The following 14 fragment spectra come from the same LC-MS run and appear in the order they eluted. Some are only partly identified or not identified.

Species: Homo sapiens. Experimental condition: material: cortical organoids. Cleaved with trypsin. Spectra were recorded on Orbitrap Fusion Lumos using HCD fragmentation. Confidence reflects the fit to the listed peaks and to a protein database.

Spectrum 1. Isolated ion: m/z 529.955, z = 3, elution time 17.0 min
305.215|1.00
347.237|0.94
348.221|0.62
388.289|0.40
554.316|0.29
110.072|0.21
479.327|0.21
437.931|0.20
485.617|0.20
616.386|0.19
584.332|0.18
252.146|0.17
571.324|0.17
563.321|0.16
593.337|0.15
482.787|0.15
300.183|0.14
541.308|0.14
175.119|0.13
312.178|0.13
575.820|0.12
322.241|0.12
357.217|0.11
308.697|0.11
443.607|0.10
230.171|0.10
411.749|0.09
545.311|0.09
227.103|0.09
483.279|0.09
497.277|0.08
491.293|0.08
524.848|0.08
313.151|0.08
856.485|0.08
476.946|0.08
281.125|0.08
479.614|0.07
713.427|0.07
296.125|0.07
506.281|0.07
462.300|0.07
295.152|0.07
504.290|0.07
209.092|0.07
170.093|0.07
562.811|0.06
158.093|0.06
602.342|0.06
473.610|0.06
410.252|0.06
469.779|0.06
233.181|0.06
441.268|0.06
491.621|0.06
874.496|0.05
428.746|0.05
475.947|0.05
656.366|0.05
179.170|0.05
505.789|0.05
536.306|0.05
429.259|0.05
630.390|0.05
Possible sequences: unidentified
Neutral mass: 1586.843 Da

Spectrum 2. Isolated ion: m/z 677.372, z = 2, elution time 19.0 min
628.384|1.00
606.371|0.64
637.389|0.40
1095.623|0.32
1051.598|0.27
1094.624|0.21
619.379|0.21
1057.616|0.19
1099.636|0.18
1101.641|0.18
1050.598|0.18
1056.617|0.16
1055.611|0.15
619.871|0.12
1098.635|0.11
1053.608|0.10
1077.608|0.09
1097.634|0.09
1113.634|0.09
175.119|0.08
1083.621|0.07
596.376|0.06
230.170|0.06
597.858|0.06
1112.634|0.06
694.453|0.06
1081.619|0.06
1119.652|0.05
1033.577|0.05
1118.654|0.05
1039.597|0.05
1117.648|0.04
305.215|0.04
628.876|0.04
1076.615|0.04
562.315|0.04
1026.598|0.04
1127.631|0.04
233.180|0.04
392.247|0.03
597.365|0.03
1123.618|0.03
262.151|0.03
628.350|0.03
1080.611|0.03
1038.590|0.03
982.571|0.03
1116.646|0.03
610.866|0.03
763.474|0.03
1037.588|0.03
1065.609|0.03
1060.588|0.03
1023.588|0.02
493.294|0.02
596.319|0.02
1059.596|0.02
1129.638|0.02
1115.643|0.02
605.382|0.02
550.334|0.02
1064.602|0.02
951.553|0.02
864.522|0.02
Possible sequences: unidentified
Neutral mass: 1352.729 Da

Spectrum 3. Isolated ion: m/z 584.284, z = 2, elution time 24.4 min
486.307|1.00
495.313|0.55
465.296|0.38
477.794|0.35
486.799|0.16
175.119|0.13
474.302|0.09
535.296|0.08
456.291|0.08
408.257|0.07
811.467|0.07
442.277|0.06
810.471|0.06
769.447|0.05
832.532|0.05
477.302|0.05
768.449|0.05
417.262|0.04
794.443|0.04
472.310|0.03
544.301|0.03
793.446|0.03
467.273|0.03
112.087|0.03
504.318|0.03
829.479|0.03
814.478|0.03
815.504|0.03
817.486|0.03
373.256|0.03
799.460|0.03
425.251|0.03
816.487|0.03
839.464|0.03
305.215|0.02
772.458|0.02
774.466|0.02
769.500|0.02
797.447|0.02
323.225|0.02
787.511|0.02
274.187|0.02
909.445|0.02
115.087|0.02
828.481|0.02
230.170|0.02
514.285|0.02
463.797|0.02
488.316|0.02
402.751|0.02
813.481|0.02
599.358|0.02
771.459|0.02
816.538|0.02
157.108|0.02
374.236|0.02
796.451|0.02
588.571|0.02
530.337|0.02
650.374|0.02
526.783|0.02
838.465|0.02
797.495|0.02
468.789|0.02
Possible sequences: no confident match
Neutral mass: 1166.553 Da

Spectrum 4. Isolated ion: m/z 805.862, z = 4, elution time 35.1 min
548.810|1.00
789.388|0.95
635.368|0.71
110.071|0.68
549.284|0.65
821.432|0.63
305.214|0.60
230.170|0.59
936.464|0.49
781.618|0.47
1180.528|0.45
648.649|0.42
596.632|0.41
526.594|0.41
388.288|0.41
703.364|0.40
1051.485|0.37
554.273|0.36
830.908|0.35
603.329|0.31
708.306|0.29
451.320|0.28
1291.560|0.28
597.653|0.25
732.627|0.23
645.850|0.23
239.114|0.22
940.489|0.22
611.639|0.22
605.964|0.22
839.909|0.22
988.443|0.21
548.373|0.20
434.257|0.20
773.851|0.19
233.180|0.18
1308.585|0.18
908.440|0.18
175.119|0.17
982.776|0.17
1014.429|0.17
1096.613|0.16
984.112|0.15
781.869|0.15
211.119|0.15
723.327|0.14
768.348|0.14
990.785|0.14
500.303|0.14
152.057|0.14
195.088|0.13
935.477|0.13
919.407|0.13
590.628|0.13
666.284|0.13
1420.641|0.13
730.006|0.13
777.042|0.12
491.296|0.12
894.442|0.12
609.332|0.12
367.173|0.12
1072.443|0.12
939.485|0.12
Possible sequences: not identified
Neutral mass: 3219.419 Da

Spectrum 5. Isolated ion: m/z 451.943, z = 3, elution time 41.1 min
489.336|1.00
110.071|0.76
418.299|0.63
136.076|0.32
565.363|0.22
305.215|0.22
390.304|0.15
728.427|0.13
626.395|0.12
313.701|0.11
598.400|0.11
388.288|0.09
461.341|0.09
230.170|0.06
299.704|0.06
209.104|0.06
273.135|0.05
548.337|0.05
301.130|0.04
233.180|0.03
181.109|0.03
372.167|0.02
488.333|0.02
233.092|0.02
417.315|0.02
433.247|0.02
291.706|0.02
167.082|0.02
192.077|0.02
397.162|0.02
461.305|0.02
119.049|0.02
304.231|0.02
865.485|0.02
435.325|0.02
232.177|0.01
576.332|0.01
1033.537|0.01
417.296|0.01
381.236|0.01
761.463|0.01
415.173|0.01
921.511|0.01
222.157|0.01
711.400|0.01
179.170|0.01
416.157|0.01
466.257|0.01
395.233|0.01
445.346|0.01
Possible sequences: unassigned
Neutral mass: 1352.807 Da

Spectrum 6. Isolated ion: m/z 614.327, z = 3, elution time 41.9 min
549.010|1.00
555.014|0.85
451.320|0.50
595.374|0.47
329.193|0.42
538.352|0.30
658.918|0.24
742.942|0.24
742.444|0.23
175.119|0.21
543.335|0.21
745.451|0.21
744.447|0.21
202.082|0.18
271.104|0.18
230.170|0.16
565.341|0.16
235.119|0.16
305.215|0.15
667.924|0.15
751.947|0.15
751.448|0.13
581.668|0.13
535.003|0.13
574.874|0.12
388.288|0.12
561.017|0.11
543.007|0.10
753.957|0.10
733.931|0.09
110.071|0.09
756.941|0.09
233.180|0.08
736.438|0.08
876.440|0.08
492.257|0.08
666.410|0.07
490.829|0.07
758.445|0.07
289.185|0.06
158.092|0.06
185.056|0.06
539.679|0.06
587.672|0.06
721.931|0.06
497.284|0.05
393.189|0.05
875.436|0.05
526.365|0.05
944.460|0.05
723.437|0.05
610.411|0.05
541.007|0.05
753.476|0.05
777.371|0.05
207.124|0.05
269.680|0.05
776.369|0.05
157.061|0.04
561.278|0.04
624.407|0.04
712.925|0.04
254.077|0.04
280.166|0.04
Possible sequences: no confident match
Neutral mass: 1839.959 Da

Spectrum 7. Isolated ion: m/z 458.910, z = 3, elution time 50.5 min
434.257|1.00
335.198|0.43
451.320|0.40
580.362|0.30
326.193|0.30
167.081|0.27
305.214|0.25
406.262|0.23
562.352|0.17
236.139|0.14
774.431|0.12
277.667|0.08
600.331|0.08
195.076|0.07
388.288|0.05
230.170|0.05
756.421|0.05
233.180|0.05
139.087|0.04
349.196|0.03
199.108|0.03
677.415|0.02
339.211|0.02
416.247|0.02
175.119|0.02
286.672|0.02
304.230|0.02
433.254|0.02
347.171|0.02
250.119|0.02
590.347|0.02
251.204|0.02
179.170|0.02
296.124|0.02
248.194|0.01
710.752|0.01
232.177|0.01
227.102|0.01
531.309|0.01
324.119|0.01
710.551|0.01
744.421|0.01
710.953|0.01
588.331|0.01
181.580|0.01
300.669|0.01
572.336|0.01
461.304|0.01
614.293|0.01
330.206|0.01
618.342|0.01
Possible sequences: unassigned
Neutral mass: 1373.708 Da

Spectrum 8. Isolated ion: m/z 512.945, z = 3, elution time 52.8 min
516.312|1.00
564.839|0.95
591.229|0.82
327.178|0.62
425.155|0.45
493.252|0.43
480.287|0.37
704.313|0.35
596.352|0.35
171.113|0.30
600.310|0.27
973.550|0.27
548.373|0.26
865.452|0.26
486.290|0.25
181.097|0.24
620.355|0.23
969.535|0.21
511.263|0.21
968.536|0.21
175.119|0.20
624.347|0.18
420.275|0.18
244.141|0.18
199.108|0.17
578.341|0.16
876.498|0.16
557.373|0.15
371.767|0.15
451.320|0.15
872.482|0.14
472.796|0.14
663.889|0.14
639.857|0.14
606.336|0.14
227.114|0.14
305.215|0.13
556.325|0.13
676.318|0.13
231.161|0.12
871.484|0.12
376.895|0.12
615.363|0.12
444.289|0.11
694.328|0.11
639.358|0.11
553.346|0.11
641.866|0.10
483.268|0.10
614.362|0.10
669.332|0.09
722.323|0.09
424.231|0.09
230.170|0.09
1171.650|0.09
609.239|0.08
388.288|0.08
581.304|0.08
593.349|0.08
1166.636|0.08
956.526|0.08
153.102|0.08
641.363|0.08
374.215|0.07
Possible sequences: unidentified
Neutral mass: 1535.813 Da

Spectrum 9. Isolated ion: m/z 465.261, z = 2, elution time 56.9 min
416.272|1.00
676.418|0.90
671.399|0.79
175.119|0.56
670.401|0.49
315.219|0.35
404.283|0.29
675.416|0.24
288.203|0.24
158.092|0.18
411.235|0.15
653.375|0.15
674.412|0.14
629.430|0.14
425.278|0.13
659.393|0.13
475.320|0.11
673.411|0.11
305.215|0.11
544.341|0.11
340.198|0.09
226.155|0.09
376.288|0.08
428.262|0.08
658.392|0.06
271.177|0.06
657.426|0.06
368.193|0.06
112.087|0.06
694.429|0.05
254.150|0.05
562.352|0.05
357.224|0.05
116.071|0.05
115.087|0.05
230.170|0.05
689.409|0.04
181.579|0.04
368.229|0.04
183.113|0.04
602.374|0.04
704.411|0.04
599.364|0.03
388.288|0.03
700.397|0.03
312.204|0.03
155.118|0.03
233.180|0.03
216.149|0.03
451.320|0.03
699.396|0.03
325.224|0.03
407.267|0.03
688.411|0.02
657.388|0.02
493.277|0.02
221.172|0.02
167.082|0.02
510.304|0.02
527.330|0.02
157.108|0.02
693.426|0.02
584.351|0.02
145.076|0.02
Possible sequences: none found
Neutral mass: 928.507 Da

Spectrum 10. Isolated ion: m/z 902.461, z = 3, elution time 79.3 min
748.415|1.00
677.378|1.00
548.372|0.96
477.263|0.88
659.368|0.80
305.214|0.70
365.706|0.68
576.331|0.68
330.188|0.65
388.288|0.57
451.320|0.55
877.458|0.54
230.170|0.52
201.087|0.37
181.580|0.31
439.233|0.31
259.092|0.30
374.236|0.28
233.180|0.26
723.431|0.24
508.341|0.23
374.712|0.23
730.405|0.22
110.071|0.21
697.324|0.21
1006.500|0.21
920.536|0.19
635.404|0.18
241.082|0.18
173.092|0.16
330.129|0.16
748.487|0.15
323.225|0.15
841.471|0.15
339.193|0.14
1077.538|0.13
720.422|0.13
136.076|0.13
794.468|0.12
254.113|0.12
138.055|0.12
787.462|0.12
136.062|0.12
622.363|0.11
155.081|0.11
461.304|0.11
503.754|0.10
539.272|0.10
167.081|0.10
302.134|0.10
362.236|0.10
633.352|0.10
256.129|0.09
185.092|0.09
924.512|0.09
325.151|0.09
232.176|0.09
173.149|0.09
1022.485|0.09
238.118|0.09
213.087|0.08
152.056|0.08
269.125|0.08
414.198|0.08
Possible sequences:
1. (tmtpro)-GSLDEAEAQRARVEEQLQSER - favoured
Neutral mass: 2704.361 Da
Peak annotations: 305.214: tag ion, 362.236: b1, 659.368: b4-H2O, 677.378: b4, 877.458: b6, 1006.500: b7, 1077.538: b8

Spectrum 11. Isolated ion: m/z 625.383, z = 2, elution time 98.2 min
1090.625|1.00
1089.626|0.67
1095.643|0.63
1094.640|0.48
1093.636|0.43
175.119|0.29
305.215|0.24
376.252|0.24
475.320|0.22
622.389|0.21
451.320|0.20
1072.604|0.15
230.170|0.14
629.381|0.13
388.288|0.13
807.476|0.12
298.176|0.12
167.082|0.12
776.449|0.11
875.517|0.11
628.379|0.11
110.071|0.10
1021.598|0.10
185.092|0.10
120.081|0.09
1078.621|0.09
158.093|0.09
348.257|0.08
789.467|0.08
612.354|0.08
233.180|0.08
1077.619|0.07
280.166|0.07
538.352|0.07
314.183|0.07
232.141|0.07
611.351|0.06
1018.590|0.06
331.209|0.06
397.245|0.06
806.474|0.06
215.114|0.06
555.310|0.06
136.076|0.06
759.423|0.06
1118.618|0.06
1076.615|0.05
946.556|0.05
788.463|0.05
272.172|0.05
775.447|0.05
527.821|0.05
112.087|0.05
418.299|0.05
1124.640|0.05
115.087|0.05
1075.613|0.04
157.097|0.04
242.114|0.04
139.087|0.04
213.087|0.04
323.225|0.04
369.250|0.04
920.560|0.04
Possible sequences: not identified
Neutral mass: 1248.751 Da

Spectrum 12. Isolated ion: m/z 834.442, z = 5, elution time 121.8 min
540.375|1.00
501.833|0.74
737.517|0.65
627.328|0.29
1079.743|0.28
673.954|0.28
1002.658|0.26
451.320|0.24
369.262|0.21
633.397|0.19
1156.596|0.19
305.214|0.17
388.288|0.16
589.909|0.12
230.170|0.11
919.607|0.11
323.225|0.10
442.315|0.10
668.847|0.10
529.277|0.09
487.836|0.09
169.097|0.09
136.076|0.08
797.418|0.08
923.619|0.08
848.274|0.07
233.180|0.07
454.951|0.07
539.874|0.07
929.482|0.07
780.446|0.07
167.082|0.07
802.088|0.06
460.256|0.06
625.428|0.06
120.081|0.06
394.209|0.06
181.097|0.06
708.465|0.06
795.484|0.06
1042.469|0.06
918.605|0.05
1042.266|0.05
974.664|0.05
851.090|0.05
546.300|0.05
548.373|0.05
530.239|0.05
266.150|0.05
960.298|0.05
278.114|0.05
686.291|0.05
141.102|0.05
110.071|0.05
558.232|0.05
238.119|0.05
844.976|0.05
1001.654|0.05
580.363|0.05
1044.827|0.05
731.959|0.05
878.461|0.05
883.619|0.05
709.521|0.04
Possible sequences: no peptide assigned
Neutral mass: 4167.174 Da

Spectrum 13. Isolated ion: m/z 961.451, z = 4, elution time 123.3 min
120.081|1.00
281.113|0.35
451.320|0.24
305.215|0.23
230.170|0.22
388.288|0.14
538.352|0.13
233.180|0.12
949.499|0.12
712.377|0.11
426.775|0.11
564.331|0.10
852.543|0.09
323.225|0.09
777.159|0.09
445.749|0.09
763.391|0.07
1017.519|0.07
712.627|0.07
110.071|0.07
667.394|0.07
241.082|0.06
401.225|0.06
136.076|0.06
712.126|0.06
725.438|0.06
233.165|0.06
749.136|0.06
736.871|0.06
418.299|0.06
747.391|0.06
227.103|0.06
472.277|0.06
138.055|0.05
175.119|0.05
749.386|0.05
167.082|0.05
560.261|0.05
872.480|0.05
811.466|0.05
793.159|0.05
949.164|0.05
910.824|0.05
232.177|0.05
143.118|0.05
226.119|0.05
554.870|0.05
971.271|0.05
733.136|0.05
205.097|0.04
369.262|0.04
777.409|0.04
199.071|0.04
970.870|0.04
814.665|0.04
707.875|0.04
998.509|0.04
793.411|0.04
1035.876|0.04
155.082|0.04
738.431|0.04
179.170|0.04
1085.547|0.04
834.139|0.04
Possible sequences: not identified
Neutral mass: 3841.775 Da

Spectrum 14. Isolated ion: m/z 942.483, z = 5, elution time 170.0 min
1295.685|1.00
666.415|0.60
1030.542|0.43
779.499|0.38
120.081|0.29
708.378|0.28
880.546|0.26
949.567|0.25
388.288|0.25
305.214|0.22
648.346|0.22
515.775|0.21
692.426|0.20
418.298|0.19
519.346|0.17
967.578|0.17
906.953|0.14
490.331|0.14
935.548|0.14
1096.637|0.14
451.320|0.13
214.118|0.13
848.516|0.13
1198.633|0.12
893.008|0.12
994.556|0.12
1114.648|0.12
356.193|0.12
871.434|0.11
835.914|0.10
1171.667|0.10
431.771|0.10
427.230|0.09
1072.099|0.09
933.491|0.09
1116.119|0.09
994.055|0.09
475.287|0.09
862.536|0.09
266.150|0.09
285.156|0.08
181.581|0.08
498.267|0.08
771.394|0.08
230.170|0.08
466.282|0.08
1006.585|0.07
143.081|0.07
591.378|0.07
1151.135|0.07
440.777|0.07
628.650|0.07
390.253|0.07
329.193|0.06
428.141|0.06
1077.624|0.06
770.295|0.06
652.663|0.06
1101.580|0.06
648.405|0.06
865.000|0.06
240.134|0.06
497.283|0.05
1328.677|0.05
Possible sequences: no confident match
Neutral mass: 4707.379 Da